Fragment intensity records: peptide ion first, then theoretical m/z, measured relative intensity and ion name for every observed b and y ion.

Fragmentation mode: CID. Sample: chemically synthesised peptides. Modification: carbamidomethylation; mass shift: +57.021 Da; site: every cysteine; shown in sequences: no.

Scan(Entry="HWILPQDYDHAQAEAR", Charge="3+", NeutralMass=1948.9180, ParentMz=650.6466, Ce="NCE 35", mz=[188.103, 219.118, 246.156, 323.169, 324.146, 324.187, 375.199, 388.216, 391.699, 437.230, 445.730, 446.236, 449.212, 527.261, 530.744, 550.314, 574.294, 584.775, 588.257, 645.331, 647.366, 653.304, 688.823, 700.813, 752.852, 757.355, 775.425, 782.390, 788.371, 813.897, 888.410, 890.452, 897.417, 906.937, 1053.515, 1060.481, 1168.542, 1175.508, 1303.566, 1305.601, 1376.638, 1400.619, 1513.703, 1626.787], intensity=[1, 1, 14, 1, 31, 31, 2, 1, 10, 8, 1, 4, 2, 1, 8, 12, 9, 1, 3, 9, 1, 1, 3, 100, 4, 44, 1, 8, 3, 79, 1, 8, 6, 51, 2, 4, 4, 3, 1, 1, 1, 4, 1, 1], ann=["y3++", "b3++", "y2", "y6++", "b2", "b5++", "y3", "b6++", "y7++", "b3", "b7++", "y4", "y8++", "b8++", "y9++", "b4", "y5", "b9++", "y10++", "y6", "b5", "b10++", "b11++", "y12++", "b12++", "y13++", "b6", "y7", "b13++", "y14++", "b15++", "b7", "y8", "y15++", "b8", "y9", "b9", "y10", "y11", "b10", "b11", "y12", "y13", "y14"])

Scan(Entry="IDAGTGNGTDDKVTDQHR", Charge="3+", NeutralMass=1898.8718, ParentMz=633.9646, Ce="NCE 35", mz=[220.622, 229.118, 278.135, 300.155, 312.178, 328.659, 357.177, 378.193, 440.236, 442.241, 458.225, 499.754, 515.246, 555.263, 557.268, 573.257, 607.792, 622.791, 636.302, 656.311, 673.315, 686.310, 693.324, 721.835, 730.829, 755.379, 772.358, 787.358, 794.858, 800.869, 836.388, 863.387, 883.474, 893.901, 902.385, 998.501, 1017.412, 1113.528, 1145.507, 1214.576, 1244.575, 1271.597, 1345.623, 1442.662, 1460.650, 1588.708], intensity=[1, 12, 1, 4, 1, 1, 1, 1, 12, 2, 2, 6, 2, 2, 1, 1, 3, 11, 1, 7, 1, 1, 8, 45, 5, 2, 23, 1, 1, 44, 100, 2, 1, 44, 1, 1, 1, 1, 1, 1, 1, 1, 1, 1, 1, 1], ann=["y3++", "b2", "y4++", "b3", "y2", "y5++", "b4", "y6++", "y3", "y7++", "b5", "y8++", "b6", "y4", "y9++", "b12++", "y10++", "b13++", "y11++", "y5", "b14++", "b8", "y12++", "y13++", "b15++", "y6", "y14++", "b9", "b16++", "y15++", "y16++", "b17++", "y7", "y17++", "b10", "y8", "b11", "y9", "b12", "y10", "b13", "y11", "b14", "y13", "b15", "b16"])

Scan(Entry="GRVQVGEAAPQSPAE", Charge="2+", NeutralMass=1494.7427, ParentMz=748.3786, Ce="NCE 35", mz=[214.130, 219.098, 313.198, 316.150, 399.217, 403.182, 441.257, 483.262, 531.241, 540.325, 547.291, 590.807, 597.347, 628.294, 639.333, 674.852, 699.331, 726.389, 770.368, 797.426, 868.464, 899.411, 956.432, 965.516, 1055.500, 1093.575, 1180.607, 1183.559, 1282.627, 1348.697], intensity=[1, 1, 3, 13, 1, 9, 3, 1, 1, 7, 1, 2, 1, 85, 3, 15, 14, 9, 5, 16, 100, 1, 7, 1, 4, 14, 28, 1, 1, 1], ann=["b2", "y2", "b3", "y3", "b8++", "y4", "b4", "b10++", "y5", "b5", "b11++", "b12++", "b6", "y6", "b13++", "b14++", "y7", "b7", "y8", "b8", "b9", "y9", "y10", "b10", "y11", "b11", "b12", "y12", "y13", "b14"])

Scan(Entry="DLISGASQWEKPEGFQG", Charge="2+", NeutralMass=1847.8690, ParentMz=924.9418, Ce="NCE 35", mz=[342.202, 351.166, 408.188, 429.234, 446.214, 486.256, 537.230, 539.254, 557.293, 603.283, 608.304, 634.283, 644.325, 646.799, 656.830, 682.318, 710.828, 721.352, 749.862, 754.344, 762.378, 772.384, 810.886, 823.396, 867.428, 887.426, 891.421, 958.463, 1077.500, 1087.505, 1205.559, 1215.600, 1292.591, 1312.653, 1363.628, 1420.649, 1441.696, 1498.717, 1507.681, 1620.765, 1645.786], intensity=[4, 5, 5, 5, 1, 2, 2, 6, 17, 1, 2, 100, 8, 2, 1, 3, 5, 2, 4, 46, 81, 23, 34, 33, 26, 88, 37, 29, 41, 71, 11, 71, 23, 2, 6, 12, 17, 7, 10, 1, 28], ann=["b3", "y3", "y4", "b4", "y8++", "b5", "y5", "y9++", "b6", "y10++", "b11++", "y6", "b7", "y11++", "b12++", "y12++", "y13++", "b13++", "b14++", "y14++", "y7", "b8", "y15++", "b15++", "y16++", "b16++", "y8", "b9", "y9", "b10", "y10", "b11", "y11", "b12", "y12", "y13", "b13", "b14", "y14", "y15", "b15"])

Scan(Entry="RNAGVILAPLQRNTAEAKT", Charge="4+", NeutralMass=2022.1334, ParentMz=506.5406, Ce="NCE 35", mz=[200.109, 248.160, 249.643, 260.142, 271.151, 297.495, 306.185, 319.198, 340.181, 362.727, 377.875, 398.245, 399.210, 410.226, 433.905, 445.738, 446.772, 448.240, 471.600, 498.278, 509.295, 519.277, 525.974, 542.318, 566.309, 567.343, 568.988, 585.004, 592.667, 611.362, 614.836, 620.325, 623.018, 635.366, 650.354, 702.415, 706.896, 724.446, 734.368, 752.939, 763.438, 788.458, 795.484, 812.973, 841.483, 888.497, 890.469, 892.536, 1005.620], intensity=[1, 1, 1, 1, 1, 1, 10, 1, 1, 41, 1, 69, 7, 29, 12, 2, 4, 3, 17, 28, 1, 1, 1, 1, 3, 2, 2, 1, 1, 19, 100, 1, 2, 9, 29, 2, 46, 9, 1, 1, 7, 1, 7, 1, 1, 1, 1, 1, 1], ann=["b4++", "y2", "b5++", "y5++", "b2", "y8+++", "b6++", "y3", "y9+++", "b7++", "y10+++", "b8++", "b4", "y11+++", "y12+++", "y8++", "b9++", "y4", "y13+++", "b5", "y14+++", "y5", "b15+++", "y15+++", "y10++", "b11++", "b16+++", "y17+++", "b17+++", "b6", "y11++", "y6", "y18+++", "b18+++", "y12++", "b13++", "y13++", "b7", "y7", "b14++", "y14++", "b15++", "b8", "y15++", "y16++", "b17++", "y8", "b9", "b10"])

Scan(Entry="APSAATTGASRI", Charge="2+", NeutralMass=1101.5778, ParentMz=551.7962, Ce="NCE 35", mz=[169.097, 256.129, 288.203, 302.674, 327.166, 353.198, 375.235, 388.717, 398.203, 424.235, 446.272, 486.249, 499.251, 503.294, 516.278, 600.299, 604.341, 657.320, 705.389, 728.357, 776.426, 815.389, 847.463, 934.495, 971.490, 1031.548], intensity=[4, 11, 5, 1, 18, 2, 15, 1, 23, 1, 15, 85, 12, 66, 68, 8, 57, 3, 100, 5, 57, 2, 19, 37, 2, 1], ann=["b2", "b3", "y2", "y6++", "b4", "y7++", "y3", "y8++", "b5", "y9++", "y4", "b11++", "b6", "y5", "y11++", "b7", "y6", "b8", "y7", "b9", "y8", "b10", "y9", "y10", "b11", "y11"])

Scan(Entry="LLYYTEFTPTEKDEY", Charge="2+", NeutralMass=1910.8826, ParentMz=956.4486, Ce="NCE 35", mz=[311.124, 390.239, 426.151, 441.198, 553.302, 554.246, 565.256, 654.350, 680.301, 683.288, 743.877, 761.833, 783.392, 784.336, 801.390, 843.365, 865.912, 881.389, 899.907, 930.461, 982.436, 1031.508, 1128.561, 1129.505, 1229.609, 1258.547, 1358.651, 1359.595, 1486.746, 1522.658, 1601.773, 1685.722, 1730.816, 1798.806], intensity=[1, 7, 2, 1, 5, 13, 1, 4, 1, 6, 6, 4, 11, 15, 30, 46, 100, 99, 6, 17, 37, 32, 2, 24, 4, 17, 9, 27, 6, 12, 10, 6, 3, 1], ann=["y2", "b3", "y3", "y7++", "b4", "y4", "y9++", "b5", "y11++", "y5", "b12++", "y12++", "b6", "y6", "b13++", "y13++", "b14++", "y7", "y14++", "b7", "y8", "b8", "b9", "y9", "b10", "y10", "b11", "y11", "b12", "y12", "b13", "y13", "b14", "y14"])

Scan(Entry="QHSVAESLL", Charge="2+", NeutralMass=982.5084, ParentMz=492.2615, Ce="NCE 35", mz=[245.186, 262.135, 266.125, 326.656, 332.218, 353.157, 370.172, 426.714, 452.225, 461.261, 523.262, 532.298, 631.366, 652.305, 718.398, 739.337, 852.421, 855.457], intensity=[6, 1, 1, 1, 12, 10, 7, 100, 3, 5, 5, 3, 1, 23, 1, 22, 28, 1], ann=["y2", "b5++", "b2", "b6++", "y3", "b3", "b7++", "b8++", "b4", "y4", "b5", "y5", "y6", "b6", "y7", "b7", "b8", "y8"])